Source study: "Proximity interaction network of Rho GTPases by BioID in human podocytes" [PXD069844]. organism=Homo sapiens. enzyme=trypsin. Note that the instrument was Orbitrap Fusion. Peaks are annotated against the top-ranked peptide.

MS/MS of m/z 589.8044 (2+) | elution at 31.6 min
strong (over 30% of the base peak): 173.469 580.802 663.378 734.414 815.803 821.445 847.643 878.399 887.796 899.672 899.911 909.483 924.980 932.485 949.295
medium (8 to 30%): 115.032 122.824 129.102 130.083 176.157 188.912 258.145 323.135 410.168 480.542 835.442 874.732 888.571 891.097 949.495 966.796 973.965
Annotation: 663.38 y6, 734.41 y7 +A, 821.45 y8 +S, 949.50 y9 +Q, 129.10 y1-H2O, 258.15 y2-NH3, 932.49 y9-NH3, 580.80 prec-H2O²⁺
Top hit: QTQSASSTLQK
Probability correct: 90%
Calculated mass: 1177.5939 Da; Matched intensity: 26%; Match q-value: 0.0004; Protein: Mitogen-activated protein kinase kinase kinase kinase 4 (MAP4K4, O95819); Residues: 839-849; Protein's organism: Homo sapiens; Observed mass: 1177.594 Da; Stretches of unproven order: Q1-T2, S6-K11